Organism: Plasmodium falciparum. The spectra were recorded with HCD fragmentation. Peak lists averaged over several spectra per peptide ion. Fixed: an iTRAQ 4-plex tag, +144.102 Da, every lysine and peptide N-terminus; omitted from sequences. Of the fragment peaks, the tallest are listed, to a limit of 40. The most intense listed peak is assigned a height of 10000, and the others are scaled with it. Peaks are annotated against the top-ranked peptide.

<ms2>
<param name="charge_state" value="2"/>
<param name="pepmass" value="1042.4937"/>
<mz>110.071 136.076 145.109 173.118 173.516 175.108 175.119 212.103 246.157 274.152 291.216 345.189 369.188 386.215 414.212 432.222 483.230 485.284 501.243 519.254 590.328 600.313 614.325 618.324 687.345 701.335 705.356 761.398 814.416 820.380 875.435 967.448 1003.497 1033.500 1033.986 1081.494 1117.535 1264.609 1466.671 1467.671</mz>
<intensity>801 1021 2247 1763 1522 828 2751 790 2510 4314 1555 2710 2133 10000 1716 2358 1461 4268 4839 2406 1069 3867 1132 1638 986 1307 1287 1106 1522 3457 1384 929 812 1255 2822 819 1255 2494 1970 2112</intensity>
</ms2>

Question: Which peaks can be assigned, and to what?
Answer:
- 175.119: y1
- 386.215: y3
- 485.284: y4
- 614.325: y5
- 761.398: y6
- 875.435: y7
- 1003.497: y8
- 1117.535: y9
- 1264.609: y10
- 1466.671: y12
- 274.152: b1
- 345.189: b2
- 432.222: b3
- 519.254: b4
- 618.324: b5
- 705.356: b6
- 820.380: b7
- 967.448: b8
- 1081.494: b9
- 369.188: y3-17
- 414.212: b3-18
- 501.243: b4-18
- 600.313: b5-18
- 687.345: b6-18
- 246.157: a1
- 590.328: a5
- 1033.986: precursor-17^2
- 212.103: internal-PN
- 145.109: cleaved tag
- 1467.671: y12 iso1

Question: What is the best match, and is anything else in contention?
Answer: EASSVSDFNQNFEVPNR (99%)

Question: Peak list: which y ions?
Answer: y1, y3, y4, y5, y6, y7, y8, y9, y10 and y12.

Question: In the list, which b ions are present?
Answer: b1, b2, b3, b4, b5, b6, b7, b8 and b9.

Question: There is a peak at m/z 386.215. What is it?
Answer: The ion y3 accounts for m/z 386.215: the last 3 residues (PNR), charge 1+.